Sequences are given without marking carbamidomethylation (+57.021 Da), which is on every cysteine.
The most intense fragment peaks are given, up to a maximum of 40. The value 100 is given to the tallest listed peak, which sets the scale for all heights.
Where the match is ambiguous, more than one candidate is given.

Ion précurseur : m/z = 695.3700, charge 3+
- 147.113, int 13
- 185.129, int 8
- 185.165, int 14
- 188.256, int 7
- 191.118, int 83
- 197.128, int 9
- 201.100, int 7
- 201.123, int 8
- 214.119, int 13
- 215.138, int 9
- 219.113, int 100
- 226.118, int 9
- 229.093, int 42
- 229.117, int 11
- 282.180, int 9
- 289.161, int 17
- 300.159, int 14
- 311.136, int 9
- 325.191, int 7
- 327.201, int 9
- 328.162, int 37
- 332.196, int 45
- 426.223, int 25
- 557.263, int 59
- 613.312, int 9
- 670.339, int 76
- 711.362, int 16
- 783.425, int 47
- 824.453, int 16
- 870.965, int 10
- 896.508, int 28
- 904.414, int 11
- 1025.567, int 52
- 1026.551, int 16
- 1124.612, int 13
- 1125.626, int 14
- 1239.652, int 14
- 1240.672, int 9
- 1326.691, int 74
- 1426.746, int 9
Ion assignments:
289.161 y2 +NR
426.223 y3 +H
557.263 y4 +M
670.339 y5 +L
783.425 y6 +L
896.508 y7 +L
1025.567 y8 +E
1124.612 y9 +V
1239.652 y10 +D
1326.691 y11 +S
219.113 b2 +AF
332.196 b3 +L
201.100 b2-H2O
191.118 a2
201.123 int VE-CO
214.119 int VN
229.093 int NN
229.117 int VE
327.201 int LVN
328.162 int VNN
ID: AFLVNNVSDVELLLMHNR
Conf.: secure, 99%
Mods: none
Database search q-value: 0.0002
Measured neutral mass: 2083.088 Da

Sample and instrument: The sample is from Verticillium dahliae JR2. Protein digestion was performed with trypsin. Spectra were acquired on Q Exactive HF. The software merged each recognised isotope cluster into one peak at charge 1.